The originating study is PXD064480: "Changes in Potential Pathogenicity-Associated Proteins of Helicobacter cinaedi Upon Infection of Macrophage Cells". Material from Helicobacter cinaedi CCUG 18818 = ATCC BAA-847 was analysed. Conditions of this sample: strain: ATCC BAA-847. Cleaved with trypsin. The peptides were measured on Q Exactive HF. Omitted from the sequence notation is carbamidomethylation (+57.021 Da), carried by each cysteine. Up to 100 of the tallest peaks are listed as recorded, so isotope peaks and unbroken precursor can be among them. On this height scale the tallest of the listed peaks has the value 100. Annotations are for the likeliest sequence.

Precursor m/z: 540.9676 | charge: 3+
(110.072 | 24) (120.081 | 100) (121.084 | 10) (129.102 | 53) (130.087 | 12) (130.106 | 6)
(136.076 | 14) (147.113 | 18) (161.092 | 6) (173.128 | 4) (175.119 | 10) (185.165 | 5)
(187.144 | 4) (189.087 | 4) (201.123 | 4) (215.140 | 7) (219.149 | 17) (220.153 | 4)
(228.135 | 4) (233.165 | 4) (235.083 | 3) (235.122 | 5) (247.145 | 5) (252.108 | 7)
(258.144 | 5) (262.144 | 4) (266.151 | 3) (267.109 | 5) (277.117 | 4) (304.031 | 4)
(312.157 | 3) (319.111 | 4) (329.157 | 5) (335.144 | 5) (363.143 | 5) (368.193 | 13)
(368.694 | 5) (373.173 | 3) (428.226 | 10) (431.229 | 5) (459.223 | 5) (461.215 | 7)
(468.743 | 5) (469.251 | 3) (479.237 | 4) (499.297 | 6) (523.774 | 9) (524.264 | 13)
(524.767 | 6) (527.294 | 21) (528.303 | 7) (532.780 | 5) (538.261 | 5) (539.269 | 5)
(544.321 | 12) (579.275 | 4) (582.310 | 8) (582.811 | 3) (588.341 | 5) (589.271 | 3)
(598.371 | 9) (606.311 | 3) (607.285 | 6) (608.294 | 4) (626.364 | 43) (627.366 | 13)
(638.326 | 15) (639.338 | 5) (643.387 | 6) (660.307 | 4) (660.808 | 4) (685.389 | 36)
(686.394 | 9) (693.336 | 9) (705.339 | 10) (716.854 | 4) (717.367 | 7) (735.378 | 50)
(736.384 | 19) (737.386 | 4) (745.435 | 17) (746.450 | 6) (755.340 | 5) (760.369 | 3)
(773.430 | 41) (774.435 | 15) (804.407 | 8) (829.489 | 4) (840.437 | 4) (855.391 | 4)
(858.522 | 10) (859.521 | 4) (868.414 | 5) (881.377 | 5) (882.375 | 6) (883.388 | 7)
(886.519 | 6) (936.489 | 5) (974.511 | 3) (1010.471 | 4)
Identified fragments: y1 +K at 147.113 | y5 at 638.326 | y6 +P at 735.378 | y6^2 at 368.193 | b3 +RGD at 329.157 | b4 +V at 428.226 | b5 +V at 527.294 | b6 +V at 626.364 | b7 +F at 773.430 | b8 +I at 886.519 | y1-H2O at 129.102 | y1-NH3 at 130.087 | y2-NH3 at 258.144 | y6-H2O at 717.367 | a5 at 499.297 | a6 at 598.371 | a7 at 745.435 | a8 at 858.522 | internal VF-CO at 219.149 | internal PH at 235.122 | internal VF at 247.145 | internal HE at 267.109 | internal PPHE at 461.215 | internal PPHEQ at 589.271 | imm H at 110.072 | imm F at 120.081 | imm F+i at 121.084 | y1-H2O+i at 130.106 | internal VF-CO+i at 220.153 | y6^2+i at 368.694 | b6+i at 627.366 | y6+i at 736.384 | y6+2i at 737.386 | b7+i at 774.435 | a8+i at 859.521
Proposed peptides:
1. RGDVVVFIPPHEQK (high, 99%)
Theoretical neutral mass: 1619.8784 Da
Error: +1.6 ppm
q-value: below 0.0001
Taxon: Helicobacter cinaedi